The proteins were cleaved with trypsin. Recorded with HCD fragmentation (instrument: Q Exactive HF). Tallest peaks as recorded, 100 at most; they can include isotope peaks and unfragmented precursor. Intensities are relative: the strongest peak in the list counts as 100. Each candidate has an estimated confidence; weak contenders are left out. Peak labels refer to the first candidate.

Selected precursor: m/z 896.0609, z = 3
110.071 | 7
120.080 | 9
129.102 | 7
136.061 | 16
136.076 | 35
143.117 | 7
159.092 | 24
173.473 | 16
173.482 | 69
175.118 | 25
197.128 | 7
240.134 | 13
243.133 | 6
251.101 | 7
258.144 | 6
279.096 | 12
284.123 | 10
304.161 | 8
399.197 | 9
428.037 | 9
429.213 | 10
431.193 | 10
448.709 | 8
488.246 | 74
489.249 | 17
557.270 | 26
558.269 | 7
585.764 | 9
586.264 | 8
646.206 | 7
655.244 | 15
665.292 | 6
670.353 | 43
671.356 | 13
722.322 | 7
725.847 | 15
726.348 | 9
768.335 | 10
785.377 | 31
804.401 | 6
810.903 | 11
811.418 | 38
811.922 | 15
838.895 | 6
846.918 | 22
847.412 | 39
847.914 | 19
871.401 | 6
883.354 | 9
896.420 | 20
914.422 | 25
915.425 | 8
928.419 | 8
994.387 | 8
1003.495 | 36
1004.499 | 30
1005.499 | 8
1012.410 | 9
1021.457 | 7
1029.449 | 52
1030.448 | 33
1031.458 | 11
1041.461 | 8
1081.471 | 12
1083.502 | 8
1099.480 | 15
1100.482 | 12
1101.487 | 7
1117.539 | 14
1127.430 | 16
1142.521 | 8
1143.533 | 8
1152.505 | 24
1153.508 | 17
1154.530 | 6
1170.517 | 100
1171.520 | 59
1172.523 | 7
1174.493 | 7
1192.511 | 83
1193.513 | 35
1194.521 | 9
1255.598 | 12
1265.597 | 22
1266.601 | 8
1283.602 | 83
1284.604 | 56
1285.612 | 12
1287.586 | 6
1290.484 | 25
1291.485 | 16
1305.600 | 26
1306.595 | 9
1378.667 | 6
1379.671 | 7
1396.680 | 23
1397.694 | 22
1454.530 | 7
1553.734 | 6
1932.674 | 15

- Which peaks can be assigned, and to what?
  175.118 = y1 +R; 304.161 = y2 +E; 488.246 = y4 +PS; 655.244 = y5 +S[Phospho]; 768.335 = y6 +L; 883.354 = y7 +D; 1012.410 = y8 +E; 1127.430 = y9 +D; 1290.484 = y10 +Y; 871.401 = b8; 928.419 = b9 +G; 1099.480 = b12 +GGG; 1170.517 = b13 +A; 585.764 = b13(2+); 1283.602 = b14 +I; 1396.680 = b15 +I; 557.270 = y5-H3PO4; 670.353 = y6-H3PO4; 785.377 = y7-H3PO4; 914.422 = y8-H3PO4; 994.387 = y8-H2O; 1029.449 = y9-H3PO4; 1192.511 = y10-H3PO4; 1305.600 = y11-H3PO4; 284.123 = b3-H2O; 431.193 = b4-H2O; 1081.471 = b12-H2O; 1152.505 = b13-H2O; 1265.597 = b14-H2O; 1378.667 = b15-H2O; 1142.521 = a13; 1255.598 = a14; 251.101 = int. YD-CO; 279.096 = int. YD; 110.071 = imm(H); 120.080 = imm(F); 136.076 = imm(Y); 489.249 = y4 iso1; 558.269 = y5-H3PO4 iso1; 586.264 = b13(2+) iso1; 671.356 = y6-H3PO4 iso1; 915.425 = y8-H3PO4 iso1; 1030.448 = y9-H3PO4 iso1; 1031.458 = y9-H3PO4 iso2; 1100.482 = b12 iso1; 1101.487 = b12 iso2; 1143.533 = a13 iso1; 1153.508 = b13-H2O iso1; 1171.520 = b13 iso1; 1172.523 = b13 iso2; 1193.513 = y10-H3PO4 iso1; 1194.521 = y10-H3PO4 iso2; 1266.601 = b14-H2O iso1; 1284.604 = b14 iso1; 1285.612 = b14 iso2; 1291.485 = y10 iso1; 1306.595 = y11-H3PO4 iso1; 1379.671 = b15-H2O iso1; 1397.694 = b15 iso1

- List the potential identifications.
  - EATFVADHGGGGAIIYDEDLS[Phospho]PSER [0.99]

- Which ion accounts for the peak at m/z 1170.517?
  That's b13 at m/z 1170.517, in other words the first 13 residues (EATFVADHGGGGA), charge 1+.

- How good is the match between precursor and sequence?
  Calculation gives m/z 896.0605, hence an error of +0.5 ppm.

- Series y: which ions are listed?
  y1, y2, y4, y5, y6, y7, y8, y9 and y10.